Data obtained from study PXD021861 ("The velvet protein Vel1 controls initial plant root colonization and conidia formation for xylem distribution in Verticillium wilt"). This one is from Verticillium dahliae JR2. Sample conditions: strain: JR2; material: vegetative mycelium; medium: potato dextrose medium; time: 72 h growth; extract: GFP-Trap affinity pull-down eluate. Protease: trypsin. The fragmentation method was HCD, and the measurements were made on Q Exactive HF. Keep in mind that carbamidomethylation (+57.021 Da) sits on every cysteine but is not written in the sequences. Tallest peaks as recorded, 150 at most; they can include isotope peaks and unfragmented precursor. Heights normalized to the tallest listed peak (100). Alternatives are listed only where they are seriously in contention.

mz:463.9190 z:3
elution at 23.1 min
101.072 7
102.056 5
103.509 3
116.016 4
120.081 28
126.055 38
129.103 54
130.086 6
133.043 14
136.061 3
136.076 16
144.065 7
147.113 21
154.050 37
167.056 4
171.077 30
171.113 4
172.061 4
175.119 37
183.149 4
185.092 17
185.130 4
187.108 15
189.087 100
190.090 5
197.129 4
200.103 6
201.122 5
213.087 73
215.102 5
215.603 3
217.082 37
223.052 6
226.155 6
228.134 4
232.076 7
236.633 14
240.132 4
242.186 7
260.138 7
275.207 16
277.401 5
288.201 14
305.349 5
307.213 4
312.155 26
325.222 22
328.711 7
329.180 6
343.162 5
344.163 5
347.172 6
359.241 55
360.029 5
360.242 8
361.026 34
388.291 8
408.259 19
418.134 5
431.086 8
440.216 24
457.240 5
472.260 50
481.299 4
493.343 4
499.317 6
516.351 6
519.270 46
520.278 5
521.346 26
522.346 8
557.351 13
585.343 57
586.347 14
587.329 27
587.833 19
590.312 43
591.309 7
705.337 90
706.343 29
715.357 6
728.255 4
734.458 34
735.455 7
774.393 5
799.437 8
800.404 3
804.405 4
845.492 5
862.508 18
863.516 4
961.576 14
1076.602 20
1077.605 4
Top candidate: SEPDVQFAQLKK (99%)
Formula: C62H100N16O20 | Calculated monoisotopic mass: 1388.7300 Da | Precursor mass error: +3.7 ppm | Matched intensity: 34% | Bonds covered: 9 of 11 | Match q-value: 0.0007 | Protein match: Enoyl reductase (ER) domain-containing protein (BJF96_g212, A0A2J8F1L9) | Observed mass: 1388.735 Da
Fragment matches: 147.113 (y1+ +K), 275.207 (y2+ +K), 388.291 (y3+ +L), 516.351 (y4+ +Q), 734.458 (y6+ +FA), 862.508 (y7+ +Q), 961.576 (y8+ +V), 481.299 (y8++), 1076.602 (y9+ +D), 587.329 (y10++ +P), 217.082 (b2+ +SE), 129.103 (y1-H2O+), 130.086 (y1-NH3+), 499.317 (y4-NH3+), 845.492 (y7-NH3+), 189.087 (a2+), 312.155 (int(PDV)), 343.162 (int(DVQ)), 347.172 (int(QFA)), 440.216 (int(PDVQ)), 101.072 (Q immonium), 102.056 (E immonium), 120.081 (F immonium), 190.090 (a2+ iso1), 587.833 (y10++ iso1), 735.455 (y6+ iso1), 863.516 (y7+ iso1), 1077.605 (y9+ iso1)
Likely co-fragmented peptide: KPVM(+15.99)LVDACAIR, charge 3, m/z 463.58; its peaks: 175.119 (y1+), 226.155 (b2+), 288.201 (y2+), 325.222 (b3+), 359.241 (y3+), 472.260 (b4+), 519.270 (y4+), 585.343 (b5+), 705.337 (y6+), 799.437 (b7+), 804.405 (y7+)